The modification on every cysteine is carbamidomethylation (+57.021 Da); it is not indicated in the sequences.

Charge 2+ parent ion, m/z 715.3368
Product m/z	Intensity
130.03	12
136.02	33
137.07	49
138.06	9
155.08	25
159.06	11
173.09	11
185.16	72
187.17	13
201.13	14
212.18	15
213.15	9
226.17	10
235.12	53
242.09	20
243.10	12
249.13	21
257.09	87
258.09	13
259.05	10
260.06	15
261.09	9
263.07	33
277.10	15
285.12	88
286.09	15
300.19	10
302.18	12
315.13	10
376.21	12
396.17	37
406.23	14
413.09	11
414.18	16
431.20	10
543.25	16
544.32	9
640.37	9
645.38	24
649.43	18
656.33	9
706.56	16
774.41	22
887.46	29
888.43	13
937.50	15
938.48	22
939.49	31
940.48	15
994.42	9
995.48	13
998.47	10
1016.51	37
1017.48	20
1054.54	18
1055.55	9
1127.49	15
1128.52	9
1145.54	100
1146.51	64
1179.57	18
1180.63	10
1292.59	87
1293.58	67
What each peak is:
| m/z | ion |
|---|---|
| 1145.54 | y9 |
| 285.12 | b2 |
| 257.09 | a2 |
| 1292.59 | y10 |
| 185.16 | y1 |
| 1293.58 | y10 M+1 |
| 1146.51 | y9 M+1 |
| 1016.51 | y8 |
| 396.17 | b3-18 |
| 887.46 | y7 |
| 645.38 | y5 |
| 774.41 | y6 |
| 1017.48 | y8 M+1 |
| 543.25 | b4 |
| 414.18 | b3 |
| 706.56 | prec-18^2+ |
| 888.43 | y7 M+1 |
| 300.19 | y2 |
| 998.47 | y8-18 |
| 431.20 | y3 |
| 656.33 | b5 |
| 544.32 | y4 |
Plausible peptides:
* HFEELETIMDR[Label:13C(6)15N(4)]: high
Modified residues: a heavy SILAC label on R11
Molecular formula: C55[13C]6H94N12[15N]4O21S
Precursor mass error: +0.5 ppm
Bond coverage: 10 of 10
Neutral mass: 1428.659 Da
Order not fixed by the main ion series: none

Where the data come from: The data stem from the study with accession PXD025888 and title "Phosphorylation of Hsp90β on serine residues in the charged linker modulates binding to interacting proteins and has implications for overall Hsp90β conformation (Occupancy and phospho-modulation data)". Species sampled: Homo sapiens. What were the spectra measured on? Orbitrap Fusion. Expect fragment mass errors of up to 0.5 m/z.